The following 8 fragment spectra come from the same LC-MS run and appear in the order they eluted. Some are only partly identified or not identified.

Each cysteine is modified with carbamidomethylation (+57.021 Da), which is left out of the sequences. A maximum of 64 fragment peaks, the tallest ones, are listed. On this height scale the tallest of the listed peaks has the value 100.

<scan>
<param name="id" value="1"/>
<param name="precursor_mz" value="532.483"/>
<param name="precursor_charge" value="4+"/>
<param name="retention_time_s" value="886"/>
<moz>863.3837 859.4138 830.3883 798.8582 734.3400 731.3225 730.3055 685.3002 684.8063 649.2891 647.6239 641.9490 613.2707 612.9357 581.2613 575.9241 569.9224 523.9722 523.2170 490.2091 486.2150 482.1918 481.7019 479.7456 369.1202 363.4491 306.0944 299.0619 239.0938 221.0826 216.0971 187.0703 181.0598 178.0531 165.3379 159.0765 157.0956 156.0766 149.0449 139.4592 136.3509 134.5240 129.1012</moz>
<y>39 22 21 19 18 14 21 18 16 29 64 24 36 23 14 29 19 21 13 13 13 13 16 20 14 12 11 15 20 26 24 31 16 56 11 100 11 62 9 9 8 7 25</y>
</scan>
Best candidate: DASQEEVAHGHVHGEGGHHH
How sure: 90%
PTMs: none
Fragment assignments: y1 at 156.0766, a2 at 159.0765, b2 at 187.0703, int SQ at 216.0971, y16+++ at 575.9241, y18+++ at 647.6239, y12++ at 649.2891, y13++ at 684.8063, y7 at 730.3055, y14++ at 734.3400, y15++ at 798.8582, y16++ at 863.3837

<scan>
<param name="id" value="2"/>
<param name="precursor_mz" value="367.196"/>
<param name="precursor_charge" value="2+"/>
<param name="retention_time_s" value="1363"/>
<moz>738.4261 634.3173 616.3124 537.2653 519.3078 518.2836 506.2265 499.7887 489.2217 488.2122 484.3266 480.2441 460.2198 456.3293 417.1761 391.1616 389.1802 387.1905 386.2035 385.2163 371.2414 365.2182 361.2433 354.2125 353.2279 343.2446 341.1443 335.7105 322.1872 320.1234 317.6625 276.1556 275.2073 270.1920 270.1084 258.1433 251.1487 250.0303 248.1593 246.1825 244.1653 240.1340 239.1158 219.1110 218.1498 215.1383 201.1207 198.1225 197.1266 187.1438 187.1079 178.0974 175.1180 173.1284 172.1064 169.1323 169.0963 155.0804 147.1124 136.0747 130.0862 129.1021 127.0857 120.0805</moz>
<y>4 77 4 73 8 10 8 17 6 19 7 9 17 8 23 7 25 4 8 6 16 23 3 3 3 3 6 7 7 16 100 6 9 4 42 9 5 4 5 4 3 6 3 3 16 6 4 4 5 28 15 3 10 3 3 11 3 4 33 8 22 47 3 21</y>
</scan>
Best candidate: VPGDFAK
How sure: 99%
PTMs: none
Fragment assignments: imm(F) at 120.0805, int PG-CO at 127.0857, y1-H2O at 129.1021, y1-NH3 at 130.0862, y1 at 147.1124, int PG at 155.0804, a2 at 169.1323, b2 at 197.1266, y2-NH3 at 201.1207, y2 at 218.1498, int FA at 219.1110, int PGD at 270.1084, y6++ at 317.6625, int GDF at 320.1234, y3 at 365.2182, int GDFA at 391.1616, int PGDF at 417.1761, y4 at 480.2441, int PGDFA at 488.2122, y5 at 537.2653, y6-H2O at 616.3124, y6 at 634.3173

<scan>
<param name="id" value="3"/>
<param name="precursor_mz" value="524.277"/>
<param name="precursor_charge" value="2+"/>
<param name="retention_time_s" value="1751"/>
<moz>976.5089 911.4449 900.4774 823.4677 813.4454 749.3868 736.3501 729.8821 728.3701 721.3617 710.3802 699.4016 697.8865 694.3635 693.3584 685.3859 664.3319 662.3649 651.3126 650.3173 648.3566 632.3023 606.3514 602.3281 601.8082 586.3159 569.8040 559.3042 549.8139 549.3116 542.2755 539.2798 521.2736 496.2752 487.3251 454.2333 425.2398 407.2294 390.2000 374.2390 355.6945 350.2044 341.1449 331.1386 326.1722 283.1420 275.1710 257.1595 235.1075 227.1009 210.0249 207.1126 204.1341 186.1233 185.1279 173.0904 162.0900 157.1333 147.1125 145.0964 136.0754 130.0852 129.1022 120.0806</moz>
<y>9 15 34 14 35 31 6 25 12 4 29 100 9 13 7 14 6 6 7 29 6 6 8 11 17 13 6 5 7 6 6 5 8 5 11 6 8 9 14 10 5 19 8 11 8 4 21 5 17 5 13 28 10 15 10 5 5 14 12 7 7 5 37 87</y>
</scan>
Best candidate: FSNPDLVAGK
How sure: 99%
PTMs: none
Fragment assignments: imm(F) at 120.0806, y1-H2O at 129.1022, y1-NH3 at 130.0852, y1 at 147.1125, y2-H2O at 186.1233, y2 at 204.1341, a2 at 207.1126, b2 at 235.1075, y3-H2O at 257.1595, y3 at 275.1710, int PDL at 326.1722, b3-H2O at 331.1386, y7++ at 350.2044, y4 at 374.2390, y8++ at 407.2294, int PDLV at 425.2398, y5 at 487.3251, int PDLVA at 496.2752, y7 at 699.4016, y8 at 813.4454, y9 at 900.4774
Likely co-fragmented peptide: IAGKPENIVENM(+15.99)IK (3+), giving b2 at 185.1279, y4 at 521.2736, y5 at 650.3173, b7 at 710.3802, y6 at 749.3868, b8 at 823.4677, y8 at 976.5089

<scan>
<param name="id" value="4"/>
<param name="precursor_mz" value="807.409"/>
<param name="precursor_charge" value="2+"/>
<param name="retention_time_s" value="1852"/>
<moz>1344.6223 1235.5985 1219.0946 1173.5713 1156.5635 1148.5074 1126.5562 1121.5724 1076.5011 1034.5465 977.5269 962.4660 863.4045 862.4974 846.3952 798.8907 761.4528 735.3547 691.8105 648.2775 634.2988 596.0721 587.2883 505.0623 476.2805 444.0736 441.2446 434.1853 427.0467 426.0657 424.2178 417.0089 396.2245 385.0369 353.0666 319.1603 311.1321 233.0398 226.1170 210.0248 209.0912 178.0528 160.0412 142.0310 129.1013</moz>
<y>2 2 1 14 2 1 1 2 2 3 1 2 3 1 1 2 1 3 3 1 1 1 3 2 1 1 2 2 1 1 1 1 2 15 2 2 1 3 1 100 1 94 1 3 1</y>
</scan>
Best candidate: VGLGNPNVQTTVDGDK
How sure: 90%
PTMs: none
Fragment assignments: a2 at 129.1013, y3 at 319.1603, b5-NH3 at 424.2178, y4 at 434.1853, b5 at 441.2446, y11++ at 587.2883, y6 at 634.2988, y7 at 735.3547, precursor-NH3++ at 798.8907, y8-NH3 at 846.3952, y8 at 863.4045, y9 at 962.4660, y10 at 1076.5011, y11-NH3 at 1156.5635, y11 at 1173.5713, y13 at 1344.6223

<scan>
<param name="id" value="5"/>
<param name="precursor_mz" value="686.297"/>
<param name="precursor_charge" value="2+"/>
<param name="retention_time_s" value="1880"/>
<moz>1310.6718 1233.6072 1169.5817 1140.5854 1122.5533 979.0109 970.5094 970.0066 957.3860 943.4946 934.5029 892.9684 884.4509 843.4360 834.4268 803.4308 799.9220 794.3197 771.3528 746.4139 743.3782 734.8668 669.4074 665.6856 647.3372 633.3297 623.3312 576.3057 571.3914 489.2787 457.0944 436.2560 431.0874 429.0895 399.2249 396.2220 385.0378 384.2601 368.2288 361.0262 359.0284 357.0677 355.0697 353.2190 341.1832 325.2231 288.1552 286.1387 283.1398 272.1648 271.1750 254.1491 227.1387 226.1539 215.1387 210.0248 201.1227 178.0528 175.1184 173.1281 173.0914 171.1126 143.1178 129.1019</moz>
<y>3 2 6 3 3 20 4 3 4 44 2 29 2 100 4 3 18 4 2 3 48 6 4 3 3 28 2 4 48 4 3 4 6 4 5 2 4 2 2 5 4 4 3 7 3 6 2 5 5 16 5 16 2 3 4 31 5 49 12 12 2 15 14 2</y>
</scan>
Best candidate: ELATYM(+15.99)MEDPR
How sure: 60%
Alternatives: ELATYMM(+15.99)EDPR - 25%
The peaks do not settle the modification site.
Fragment assignments for the first candidate: y1 at 175.1184, a2 at 215.1387, y6 at 794.3197, y7 at 957.3860

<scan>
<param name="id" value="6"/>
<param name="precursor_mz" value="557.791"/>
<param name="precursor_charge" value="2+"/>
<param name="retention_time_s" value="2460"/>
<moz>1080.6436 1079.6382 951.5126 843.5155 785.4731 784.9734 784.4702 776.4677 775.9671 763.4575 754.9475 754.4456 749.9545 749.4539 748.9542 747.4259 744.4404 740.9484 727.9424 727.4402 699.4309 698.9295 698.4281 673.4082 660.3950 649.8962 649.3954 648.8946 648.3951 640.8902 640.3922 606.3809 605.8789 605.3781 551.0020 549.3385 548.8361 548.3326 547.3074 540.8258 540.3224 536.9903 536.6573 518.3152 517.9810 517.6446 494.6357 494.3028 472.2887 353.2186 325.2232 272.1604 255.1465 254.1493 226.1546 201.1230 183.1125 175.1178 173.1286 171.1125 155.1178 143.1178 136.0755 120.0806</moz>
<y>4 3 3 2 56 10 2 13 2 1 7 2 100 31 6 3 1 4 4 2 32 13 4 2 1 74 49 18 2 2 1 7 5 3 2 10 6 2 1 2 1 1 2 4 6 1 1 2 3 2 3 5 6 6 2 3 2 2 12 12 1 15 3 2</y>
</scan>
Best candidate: YGFSILETGK
How sure: 90%
PTMs: none
Fragment assignments: imm(F) at 120.0806, imm(Y) at 136.0755, y5 at 547.3074, y6 at 660.3950, y7 at 747.4259, y9 at 951.5126

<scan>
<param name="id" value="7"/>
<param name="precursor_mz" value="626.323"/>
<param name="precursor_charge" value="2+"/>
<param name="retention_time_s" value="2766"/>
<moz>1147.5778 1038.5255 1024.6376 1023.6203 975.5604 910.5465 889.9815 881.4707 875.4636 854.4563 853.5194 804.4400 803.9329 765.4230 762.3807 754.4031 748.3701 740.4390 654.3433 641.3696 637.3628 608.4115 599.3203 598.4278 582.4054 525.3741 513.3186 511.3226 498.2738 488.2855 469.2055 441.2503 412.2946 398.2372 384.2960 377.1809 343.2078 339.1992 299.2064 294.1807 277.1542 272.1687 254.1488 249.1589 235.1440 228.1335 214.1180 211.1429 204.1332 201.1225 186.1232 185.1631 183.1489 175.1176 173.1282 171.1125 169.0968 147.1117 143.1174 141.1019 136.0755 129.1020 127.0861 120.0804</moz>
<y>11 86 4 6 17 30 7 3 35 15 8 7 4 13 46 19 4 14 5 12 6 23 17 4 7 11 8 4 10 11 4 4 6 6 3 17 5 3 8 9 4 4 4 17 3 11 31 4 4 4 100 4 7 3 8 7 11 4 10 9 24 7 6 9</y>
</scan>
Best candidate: NVYIYTGFFK
How sure: 99%
PTMs: none
Fragment assignments: imm(F) at 120.0804, y1-H2O at 129.1020, imm(Y) at 136.0755, y1 at 147.1117, a2 at 186.1232, b2 at 214.1180, y2-NH3 at 277.1542, y2 at 294.1807, b3 at 377.1809, y3 at 441.2503, int YTGF at 469.2055, y4 at 498.2738, y5 at 599.3203, y6 at 762.3807, y7 at 875.4636, y8 at 1038.5255

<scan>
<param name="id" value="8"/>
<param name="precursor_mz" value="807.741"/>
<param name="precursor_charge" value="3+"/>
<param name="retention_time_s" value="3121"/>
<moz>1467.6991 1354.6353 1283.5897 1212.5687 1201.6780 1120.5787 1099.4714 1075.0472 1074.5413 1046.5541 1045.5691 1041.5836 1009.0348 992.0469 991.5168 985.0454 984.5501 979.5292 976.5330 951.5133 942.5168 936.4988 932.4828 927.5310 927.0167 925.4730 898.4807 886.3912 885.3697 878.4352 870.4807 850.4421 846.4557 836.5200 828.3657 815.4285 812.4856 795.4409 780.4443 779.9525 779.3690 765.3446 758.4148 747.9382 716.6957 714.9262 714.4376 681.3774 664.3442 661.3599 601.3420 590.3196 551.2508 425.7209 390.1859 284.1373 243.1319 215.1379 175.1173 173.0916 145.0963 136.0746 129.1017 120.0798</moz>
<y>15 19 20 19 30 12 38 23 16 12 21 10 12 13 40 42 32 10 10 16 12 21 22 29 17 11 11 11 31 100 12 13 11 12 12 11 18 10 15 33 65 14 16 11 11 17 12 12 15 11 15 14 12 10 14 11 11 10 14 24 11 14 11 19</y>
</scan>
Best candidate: TATPWAGGVILAAIDVGNTDGEHR
How sure: 90%
PTMs: none
Fragment assignments: a2 at 145.0963, b2 at 173.0916, y1 at 175.1173, y21+++ at 716.6957, y7 at 828.3657, y8 at 885.3697, b10-H2O at 936.4988, y21++ at 1074.5413, y21++ isotope at 1075.0472, y10 at 1099.4714, y11 at 1212.5687, y12 at 1283.5897, y13 at 1354.6353, y14 at 1467.6991

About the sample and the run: Digested with trypsin. Acquisition details: instrument LTQ Orbitrap Elite, fragmentation HCD.